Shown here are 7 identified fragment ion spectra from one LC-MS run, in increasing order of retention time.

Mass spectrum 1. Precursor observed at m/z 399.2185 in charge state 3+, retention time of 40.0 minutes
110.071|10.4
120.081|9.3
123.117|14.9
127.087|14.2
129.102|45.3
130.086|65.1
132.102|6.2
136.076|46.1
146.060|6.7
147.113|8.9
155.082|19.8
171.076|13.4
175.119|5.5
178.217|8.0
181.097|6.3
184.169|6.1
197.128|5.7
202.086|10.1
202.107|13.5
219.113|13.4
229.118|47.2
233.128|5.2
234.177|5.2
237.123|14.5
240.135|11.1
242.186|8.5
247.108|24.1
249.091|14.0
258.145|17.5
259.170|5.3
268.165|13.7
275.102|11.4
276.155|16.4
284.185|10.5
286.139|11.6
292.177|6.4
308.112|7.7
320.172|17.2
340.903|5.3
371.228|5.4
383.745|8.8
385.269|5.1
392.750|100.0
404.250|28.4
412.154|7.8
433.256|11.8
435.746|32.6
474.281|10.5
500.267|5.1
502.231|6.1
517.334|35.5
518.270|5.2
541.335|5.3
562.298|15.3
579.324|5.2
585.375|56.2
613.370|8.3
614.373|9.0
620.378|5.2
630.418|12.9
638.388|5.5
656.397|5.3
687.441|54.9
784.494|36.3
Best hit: M(+15.99)TYPGIIKEK (confidence 0.99)
PTMs: oxidation on M1 | Elemental formula: C54H90N12O16S | Cleavages seen: 8 of 9 | Protein's organism: Homo sapiens | Stretches of unproven order: M1-T2
Labelled peaks: 127.087 is internal-PG-CO, 129.102 is y1-H2O, 130.086 is y1-NH3, 136.076 is immonium Y, 147.113 is y1, 155.082 is internal-PG, 242.186 is internal-IK, 249.091 is b2, 258.145 is y2-H2O, 259.170 is y4++, 268.165 is internal-PGI, 276.155 is y2, 371.228 is internal-IKE, 383.745 is y7-H2O++, 392.750 is y7++, 404.250 is y3, 412.154 is b3, 474.281 is y8++, 502.231 is b5-CH4SO, 517.334 is y4, 630.418 is y5, 638.388 is internal-PGIIKE, 687.441 is y6, 784.494 is y7

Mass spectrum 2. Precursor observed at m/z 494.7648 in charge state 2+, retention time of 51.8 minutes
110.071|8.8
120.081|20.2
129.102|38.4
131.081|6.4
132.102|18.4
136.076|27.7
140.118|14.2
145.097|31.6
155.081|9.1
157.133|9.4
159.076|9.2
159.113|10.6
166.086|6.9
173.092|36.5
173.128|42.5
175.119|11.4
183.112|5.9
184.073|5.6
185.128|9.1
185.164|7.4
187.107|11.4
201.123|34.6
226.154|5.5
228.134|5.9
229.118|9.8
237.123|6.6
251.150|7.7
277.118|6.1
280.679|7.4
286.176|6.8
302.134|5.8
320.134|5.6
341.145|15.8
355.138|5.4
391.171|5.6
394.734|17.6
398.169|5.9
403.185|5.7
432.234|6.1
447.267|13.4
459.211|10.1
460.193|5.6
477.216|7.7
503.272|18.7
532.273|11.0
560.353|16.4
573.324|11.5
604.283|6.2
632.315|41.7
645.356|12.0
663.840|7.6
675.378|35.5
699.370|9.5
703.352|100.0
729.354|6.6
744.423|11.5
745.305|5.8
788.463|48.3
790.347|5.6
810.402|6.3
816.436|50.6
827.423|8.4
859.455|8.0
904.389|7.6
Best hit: TAIAEAWAR (confidence 0.99)
PTMs: none | Elemental formula: C44H69N13O13 | Cleavages seen: 6 of 8 | Stretches of unproven order: T1-A2, W7-A8
Labelled peaks: 145.097 is a2, 155.081 is b2-H2O, 173.092 is b2, 175.119 is y1, 286.176 is b3, 432.234 is y3, 503.272 is y4, 632.315 is y5, 703.352 is y6, 816.436 is y7

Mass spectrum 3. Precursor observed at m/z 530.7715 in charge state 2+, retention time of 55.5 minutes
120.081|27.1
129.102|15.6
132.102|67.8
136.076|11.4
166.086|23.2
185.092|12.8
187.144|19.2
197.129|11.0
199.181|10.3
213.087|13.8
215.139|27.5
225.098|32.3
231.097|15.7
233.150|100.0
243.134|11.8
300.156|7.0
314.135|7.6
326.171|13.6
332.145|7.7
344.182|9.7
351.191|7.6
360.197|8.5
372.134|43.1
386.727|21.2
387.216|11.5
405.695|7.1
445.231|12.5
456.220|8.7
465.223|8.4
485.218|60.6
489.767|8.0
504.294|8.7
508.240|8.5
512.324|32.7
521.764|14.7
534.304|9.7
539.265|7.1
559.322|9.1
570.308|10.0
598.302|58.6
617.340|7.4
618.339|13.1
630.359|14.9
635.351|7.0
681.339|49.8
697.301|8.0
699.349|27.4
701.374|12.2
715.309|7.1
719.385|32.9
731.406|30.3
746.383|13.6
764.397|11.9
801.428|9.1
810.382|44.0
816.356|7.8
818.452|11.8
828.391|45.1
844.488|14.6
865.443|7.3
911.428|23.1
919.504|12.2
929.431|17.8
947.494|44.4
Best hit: SHM(+15.99)ILTETL (confidence 0.99)
PTMs: oxidation on M3 | Elemental formula: C45H77N11O16S | Cleavages seen: 7 of 8 | Protein's organism: Homo sapiens | Stretches of unproven order: S1-H2
Labelled peaks: 132.102 is y1, 213.087 is internal-TE-H2O, 215.139 is y2-H2O, 225.098 is b2, 231.097 is internal-TE, 233.150 is y2, 314.135 is internal-TET-H2O, 332.145 is internal-TET, 344.182 is y3-H2O, 372.134 is b3, 405.695 is b7-H2O++, 445.231 is y4-H2O, 456.220 is b8-H2O++, 465.223 is b8++, 485.218 is b4, 521.764 is precursor-H2O++, 534.304 is b5-CH4SO, 570.308 is a5, 598.302 is b5, 635.351 is b6-CH4SO, 681.339 is b6-H2O, 699.349 is b6, 764.397 is b7-CH4SO, 810.382 is b7-H2O, 828.391 is b7, 865.443 is b8-CH4SO, 911.428 is b8-H2O

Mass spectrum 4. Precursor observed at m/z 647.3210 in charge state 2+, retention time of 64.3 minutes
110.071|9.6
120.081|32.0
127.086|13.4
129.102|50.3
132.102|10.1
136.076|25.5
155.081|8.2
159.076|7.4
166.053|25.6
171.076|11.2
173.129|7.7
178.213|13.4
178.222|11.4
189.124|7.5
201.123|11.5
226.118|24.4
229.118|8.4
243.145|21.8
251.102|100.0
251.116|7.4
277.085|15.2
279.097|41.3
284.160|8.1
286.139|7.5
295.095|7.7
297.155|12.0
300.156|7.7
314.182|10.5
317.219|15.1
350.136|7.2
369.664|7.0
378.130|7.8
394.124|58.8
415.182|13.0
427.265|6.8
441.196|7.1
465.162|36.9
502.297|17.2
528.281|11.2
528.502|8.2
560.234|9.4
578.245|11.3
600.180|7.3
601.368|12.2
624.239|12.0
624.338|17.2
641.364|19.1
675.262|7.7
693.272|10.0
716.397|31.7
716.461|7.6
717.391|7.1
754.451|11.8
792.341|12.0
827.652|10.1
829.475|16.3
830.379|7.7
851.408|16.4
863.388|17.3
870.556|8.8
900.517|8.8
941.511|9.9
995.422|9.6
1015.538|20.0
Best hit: DYDALDVANKIG (confidence 0.99)
PTMs: none | Elemental formula: C56H88N14O21 | Cleavages seen: 9 of 11 | Protein's organism: Homo sapiens | Stretches of unproven order: D1-Y2, I11-G12
Labelled peaks: 136.076 is immonium Y, 189.124 is y2, 201.123 is internal-LD-CO, 229.118 is internal-LD, 243.145 is internal-NK, 251.102 is a2, 279.097 is b2, 286.139 is internal-DVA, 300.156 is internal-DAL, 314.182 is internal-ANK, 317.219 is y3, 350.136 is internal-YDA, 394.124 is b3, 415.182 is internal-DALD, 427.265 is internal-ANKI, 465.162 is b4, 502.297 is y5, 560.234 is b5-H2O, 578.245 is b5, 601.368 is y6, 675.262 is b6-H2O, 693.272 is b6, 716.397 is y7, 792.341 is b7, 829.475 is y8, 863.388 is b8, 900.517 is y9, 1015.538 is y10

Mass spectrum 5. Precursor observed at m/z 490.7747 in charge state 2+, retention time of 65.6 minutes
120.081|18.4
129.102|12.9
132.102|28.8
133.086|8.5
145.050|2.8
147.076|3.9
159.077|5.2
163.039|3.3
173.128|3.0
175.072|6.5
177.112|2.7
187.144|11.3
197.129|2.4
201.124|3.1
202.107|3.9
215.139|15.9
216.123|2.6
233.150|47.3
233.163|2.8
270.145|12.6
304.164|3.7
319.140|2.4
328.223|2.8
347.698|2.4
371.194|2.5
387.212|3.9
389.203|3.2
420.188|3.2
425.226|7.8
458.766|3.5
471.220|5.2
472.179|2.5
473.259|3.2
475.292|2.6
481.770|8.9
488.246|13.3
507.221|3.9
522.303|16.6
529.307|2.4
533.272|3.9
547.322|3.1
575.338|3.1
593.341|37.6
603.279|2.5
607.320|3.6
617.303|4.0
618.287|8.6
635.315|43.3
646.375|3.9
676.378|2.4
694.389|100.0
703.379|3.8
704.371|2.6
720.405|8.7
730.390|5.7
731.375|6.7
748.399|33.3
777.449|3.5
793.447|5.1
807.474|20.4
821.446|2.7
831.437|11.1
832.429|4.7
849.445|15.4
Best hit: KSTGNFLTL (confidence 0.99)
PTMs: none | Elemental formula: C44H73N11O14 | Cleavages seen: 4 of 8 | Protein's organism: Homo sapiens | Stretches of unproven order: K1-N5
Labelled peaks: 120.081 is immonium F, 132.102 is y1, 159.077 is internal-TG, 215.139 is y2-H2O, 233.150 is y2, 319.140 is internal-GNF, 328.223 is y3-H2O, 420.188 is internal-TGNF, 425.226 is b8++, 471.220 is b5-NH3, 475.292 is y4-H2O, 481.770 is precursor-H2O++, 488.246 is b5, 607.320 is a6, 617.303 is b6-H2O, 618.287 is b6-NH3, 635.315 is b6, 720.405 is a7, 730.390 is b7-H2O, 731.375 is b7-NH3, 748.399 is b7, 821.446 is a8, 831.437 is b8-H2O, 849.445 is b8
Probable co-eluting peptide: SSITASLRF (2+), giving 175.072 is b2, 389.203 is b4, 522.303 is y4, 593.341 is y5, 694.389 is y6, 807.474 is y7

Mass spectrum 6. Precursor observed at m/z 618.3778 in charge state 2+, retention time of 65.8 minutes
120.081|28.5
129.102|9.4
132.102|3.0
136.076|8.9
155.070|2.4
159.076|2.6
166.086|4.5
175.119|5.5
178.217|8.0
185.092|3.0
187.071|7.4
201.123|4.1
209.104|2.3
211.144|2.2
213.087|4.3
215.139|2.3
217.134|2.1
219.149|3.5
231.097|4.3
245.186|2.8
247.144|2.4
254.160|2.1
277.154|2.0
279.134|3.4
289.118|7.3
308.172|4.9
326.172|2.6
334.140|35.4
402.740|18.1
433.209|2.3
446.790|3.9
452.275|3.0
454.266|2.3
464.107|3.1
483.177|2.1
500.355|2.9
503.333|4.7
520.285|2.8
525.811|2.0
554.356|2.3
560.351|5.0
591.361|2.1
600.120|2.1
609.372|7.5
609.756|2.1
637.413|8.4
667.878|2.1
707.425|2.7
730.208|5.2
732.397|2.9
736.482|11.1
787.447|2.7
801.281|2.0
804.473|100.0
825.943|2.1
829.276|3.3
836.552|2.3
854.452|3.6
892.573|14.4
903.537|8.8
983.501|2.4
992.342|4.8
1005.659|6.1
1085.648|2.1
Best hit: ETIGVVHLVLR (confidence 0.99)
PTMs: none | Elemental formula: C56H98N16O15 | Cleavages seen: 6 of 10 | Protein's organism: Homo sapiens | Stretches of unproven order: E1-T2, G4-V5, L8-L10
Labelled peaks: 175.119 is y1, 213.087 is b2-H2O, 231.097 is b2, 326.172 is b3-H2O, 446.790 is y8++, 500.355 is y4, 503.333 is y9++, 609.372 is precursor-H2O++, 637.413 is y5, 736.482 is y6, 892.573 is y8, 1005.659 is y9

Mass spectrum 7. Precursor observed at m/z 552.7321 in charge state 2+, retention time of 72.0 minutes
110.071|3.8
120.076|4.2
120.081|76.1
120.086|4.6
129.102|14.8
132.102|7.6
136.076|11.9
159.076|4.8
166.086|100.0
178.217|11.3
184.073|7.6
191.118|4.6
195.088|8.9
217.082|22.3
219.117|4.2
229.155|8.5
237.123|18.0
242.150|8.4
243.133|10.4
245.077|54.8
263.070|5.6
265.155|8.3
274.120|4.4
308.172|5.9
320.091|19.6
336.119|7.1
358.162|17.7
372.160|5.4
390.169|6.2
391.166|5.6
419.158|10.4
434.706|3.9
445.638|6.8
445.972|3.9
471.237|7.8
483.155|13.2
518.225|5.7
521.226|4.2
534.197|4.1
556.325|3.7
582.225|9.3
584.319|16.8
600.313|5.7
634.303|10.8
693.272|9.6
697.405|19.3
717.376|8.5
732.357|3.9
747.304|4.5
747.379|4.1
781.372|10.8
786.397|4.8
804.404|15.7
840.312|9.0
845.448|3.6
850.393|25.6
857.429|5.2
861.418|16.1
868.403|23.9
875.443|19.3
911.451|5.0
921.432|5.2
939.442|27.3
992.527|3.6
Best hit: DEIYGDM(+15.99)VF (confidence 0.99)
PTMs: oxidation on M7 | Elemental formula: C49H69N9O18S | Cleavages seen: 6 of 8 | Protein's organism: Homo sapiens | Stretches of unproven order: D1-E2, G5-D6
Labelled peaks: 120.081 is immonium F, 136.076 is immonium Y, 166.086 is y1, 217.082 is a2, 245.077 is b2, 265.155 is y2, 320.091 is internal-GDM(+15.99), 336.119 is internal-YGD, 358.162 is b3, 419.158 is internal-GDM(+15.99)V, 483.155 is internal-YGDM(+15.99), 521.226 is b4, 693.272 is b6, 747.304 is y6, 840.312 is b7
Probable co-eluting peptide: KPM(+15.99)GFGFSAF (2+), giving 237.123 is y2, 634.303 is b6, 781.372 is b7, 868.403 is b8, 939.442 is b9

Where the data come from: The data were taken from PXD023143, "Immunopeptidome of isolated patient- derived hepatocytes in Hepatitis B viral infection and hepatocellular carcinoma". This sample is of Homo sapiens origin. Conditions of this sample: extract: HLA-I bound peptides (immunoprecipitation). Enzyme: none (no digestion step). Instrument = Orbitrap Fusion Lumos; fragmentation = HCD.